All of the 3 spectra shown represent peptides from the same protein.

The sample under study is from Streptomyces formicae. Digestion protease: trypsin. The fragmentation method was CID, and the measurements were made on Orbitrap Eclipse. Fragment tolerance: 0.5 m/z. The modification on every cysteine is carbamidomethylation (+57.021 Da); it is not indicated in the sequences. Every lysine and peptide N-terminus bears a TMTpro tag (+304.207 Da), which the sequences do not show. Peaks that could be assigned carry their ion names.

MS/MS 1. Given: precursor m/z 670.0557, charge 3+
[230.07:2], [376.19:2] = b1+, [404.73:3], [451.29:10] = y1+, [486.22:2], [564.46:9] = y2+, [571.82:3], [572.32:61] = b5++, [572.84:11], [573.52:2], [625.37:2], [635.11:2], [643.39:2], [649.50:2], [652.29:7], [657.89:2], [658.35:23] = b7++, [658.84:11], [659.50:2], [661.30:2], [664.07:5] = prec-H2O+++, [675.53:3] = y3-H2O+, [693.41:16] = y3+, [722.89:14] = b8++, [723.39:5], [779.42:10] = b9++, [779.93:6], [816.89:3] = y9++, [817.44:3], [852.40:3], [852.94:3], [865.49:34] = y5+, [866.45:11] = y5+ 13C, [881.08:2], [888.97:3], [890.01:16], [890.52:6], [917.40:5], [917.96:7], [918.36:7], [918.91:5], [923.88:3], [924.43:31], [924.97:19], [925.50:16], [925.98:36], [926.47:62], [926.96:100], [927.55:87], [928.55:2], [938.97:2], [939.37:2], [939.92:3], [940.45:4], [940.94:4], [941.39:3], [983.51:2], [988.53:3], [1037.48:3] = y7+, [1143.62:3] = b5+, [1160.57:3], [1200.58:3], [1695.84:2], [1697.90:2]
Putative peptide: AKYGDGDELK
Confidence: 99%

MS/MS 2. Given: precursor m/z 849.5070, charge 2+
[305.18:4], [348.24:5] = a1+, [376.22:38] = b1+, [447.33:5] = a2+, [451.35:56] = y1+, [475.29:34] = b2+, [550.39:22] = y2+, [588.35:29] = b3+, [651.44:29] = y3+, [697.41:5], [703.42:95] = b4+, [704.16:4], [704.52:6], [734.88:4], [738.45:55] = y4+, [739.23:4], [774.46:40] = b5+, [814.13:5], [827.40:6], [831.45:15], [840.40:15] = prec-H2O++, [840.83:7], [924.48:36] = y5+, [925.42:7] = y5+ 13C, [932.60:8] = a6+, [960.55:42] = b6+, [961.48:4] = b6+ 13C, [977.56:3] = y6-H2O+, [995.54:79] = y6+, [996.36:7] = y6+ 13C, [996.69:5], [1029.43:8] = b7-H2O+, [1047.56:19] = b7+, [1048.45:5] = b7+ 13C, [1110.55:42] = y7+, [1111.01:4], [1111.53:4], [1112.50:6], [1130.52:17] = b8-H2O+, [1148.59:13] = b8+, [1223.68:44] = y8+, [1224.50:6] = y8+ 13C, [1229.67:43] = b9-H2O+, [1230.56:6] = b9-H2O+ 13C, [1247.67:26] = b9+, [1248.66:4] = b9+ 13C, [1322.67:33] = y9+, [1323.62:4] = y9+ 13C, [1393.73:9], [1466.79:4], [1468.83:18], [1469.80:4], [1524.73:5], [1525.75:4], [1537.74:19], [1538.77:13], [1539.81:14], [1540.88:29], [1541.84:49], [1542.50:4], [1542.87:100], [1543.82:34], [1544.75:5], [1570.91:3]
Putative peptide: AVIDAWSTVK
Confidence: 99%

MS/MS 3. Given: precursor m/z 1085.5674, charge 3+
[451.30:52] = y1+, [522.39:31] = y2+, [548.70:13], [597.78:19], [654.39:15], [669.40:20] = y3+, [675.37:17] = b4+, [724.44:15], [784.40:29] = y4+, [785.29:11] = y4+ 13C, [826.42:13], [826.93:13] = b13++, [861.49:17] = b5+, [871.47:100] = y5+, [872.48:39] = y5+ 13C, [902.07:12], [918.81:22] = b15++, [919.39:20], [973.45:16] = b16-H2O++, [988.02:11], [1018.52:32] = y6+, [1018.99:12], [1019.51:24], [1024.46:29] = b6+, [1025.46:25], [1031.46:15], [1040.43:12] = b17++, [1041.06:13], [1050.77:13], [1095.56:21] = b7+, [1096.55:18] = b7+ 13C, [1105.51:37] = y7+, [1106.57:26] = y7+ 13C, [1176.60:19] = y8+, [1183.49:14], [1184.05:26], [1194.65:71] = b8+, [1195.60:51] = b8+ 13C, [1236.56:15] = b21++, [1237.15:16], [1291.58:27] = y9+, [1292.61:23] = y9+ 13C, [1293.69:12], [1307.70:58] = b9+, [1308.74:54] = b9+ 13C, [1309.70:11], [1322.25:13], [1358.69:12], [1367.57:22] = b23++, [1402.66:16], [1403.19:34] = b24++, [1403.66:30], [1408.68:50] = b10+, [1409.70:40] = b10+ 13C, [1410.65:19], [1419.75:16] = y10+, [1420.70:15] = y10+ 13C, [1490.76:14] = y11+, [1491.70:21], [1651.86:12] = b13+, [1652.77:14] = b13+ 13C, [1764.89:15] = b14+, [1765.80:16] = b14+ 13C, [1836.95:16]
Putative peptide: AGEIWYAVLTGGELAQDASFSDFAK
Confidence: 99%

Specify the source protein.
Neutral metalloproteinase (KY5_2644, A0A291Q7R8).

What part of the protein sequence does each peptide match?
AGEIWYAVLTGGELAQDASFSDFAK (310-334), AKYGDGDELK (342-351), AVIDAWSTVK (352-361).

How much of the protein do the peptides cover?
covered=45; length=366 residues; coverage=12%